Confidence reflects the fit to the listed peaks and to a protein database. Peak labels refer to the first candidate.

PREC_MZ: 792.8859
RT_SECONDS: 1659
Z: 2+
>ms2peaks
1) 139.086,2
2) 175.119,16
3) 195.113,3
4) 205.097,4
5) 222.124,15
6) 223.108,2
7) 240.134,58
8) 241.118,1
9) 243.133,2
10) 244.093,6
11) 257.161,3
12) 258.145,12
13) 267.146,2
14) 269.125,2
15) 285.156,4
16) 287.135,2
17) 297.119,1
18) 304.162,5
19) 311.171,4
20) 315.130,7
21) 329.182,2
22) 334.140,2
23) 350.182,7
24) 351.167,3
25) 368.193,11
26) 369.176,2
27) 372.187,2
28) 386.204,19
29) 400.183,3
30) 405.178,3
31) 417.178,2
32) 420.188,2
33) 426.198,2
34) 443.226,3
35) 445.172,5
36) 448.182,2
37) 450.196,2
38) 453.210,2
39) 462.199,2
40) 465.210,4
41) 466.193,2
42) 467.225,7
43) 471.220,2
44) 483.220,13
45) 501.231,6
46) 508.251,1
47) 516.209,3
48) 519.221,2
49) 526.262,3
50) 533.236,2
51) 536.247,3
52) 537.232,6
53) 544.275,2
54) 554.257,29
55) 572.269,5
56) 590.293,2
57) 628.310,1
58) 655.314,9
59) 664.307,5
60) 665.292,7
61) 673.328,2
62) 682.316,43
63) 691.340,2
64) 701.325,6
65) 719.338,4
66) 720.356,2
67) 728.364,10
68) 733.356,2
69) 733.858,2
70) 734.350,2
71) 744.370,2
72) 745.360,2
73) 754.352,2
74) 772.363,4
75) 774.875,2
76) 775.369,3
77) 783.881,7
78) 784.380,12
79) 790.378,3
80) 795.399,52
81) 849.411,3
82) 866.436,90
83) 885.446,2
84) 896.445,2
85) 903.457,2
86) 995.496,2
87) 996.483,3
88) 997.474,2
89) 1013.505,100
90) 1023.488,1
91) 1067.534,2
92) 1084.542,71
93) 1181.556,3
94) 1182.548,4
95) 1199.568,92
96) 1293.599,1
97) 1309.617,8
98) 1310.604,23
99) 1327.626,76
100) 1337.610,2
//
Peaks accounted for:
y1	175.119
y2	304.162
y3	467.225
y4	554.257
y5	682.316
y6	795.399
y7	866.436
y8	1013.505
y9	1084.542
y10	1199.568
y11	1327.626
y12²⁺	728.364
b2	258.145
b3	386.204
b4	501.231
b5	572.269
b6	719.338
b7	790.378
b8	903.457
y2-NH3	287.135
y3-NH3	450.196
y4-H2O	536.247
y4-NH3	537.232
y5-NH3	665.292
y7-NH3	849.411
y8-H2O	995.496
y8-NH3	996.483
y10-H2O	1181.556
y10-NH3	1182.548
y11-H2O	1309.617
y11-NH3	1310.604
y11-H2O²⁺	655.314
b2-H2O	240.134
b2-NH3	241.118
b3-H2O	368.193
b3-NH3	369.176
b4-H2O	483.220
b6-H2O	701.325
b6-H2O²⁺	351.167
b7-H2O	772.363
b8-H2O	885.446
b8-H2O²⁺	443.226
a5	544.275
a6	691.340
prec-H2O²⁺	783.881
prec-NH3²⁺	784.380
internal QD	244.093
internal KQ	257.161
internal IQS-H2O	311.171
internal QDA	315.130
internal IQS	329.182
internal DAF	334.140
internal KQD	372.187
internal DAFA	405.178
internal QDAF	462.199
Assignment: EKQDAFAIQSYER, very high
Elemental formula: C69H105N19O24; Calculated monoisotopic mass: 1583.7580 Da; Error: -0.5 ppm; Cleavages seen: 12 of 12; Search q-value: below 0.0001; Taxon: Flavobacterium johnsoniae

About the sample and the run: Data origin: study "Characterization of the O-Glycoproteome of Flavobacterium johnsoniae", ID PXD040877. Sample from Flavobacterium johnsoniae UW101. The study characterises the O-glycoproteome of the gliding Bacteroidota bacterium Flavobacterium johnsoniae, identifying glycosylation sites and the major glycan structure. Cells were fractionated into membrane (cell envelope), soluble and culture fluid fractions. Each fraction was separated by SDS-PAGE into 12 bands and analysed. The sample: strain: UW101; extract: SDS-PAGE gel bands, trypsin digest. Digest: trypsin. Run on Orbitrap Fusion Lumos.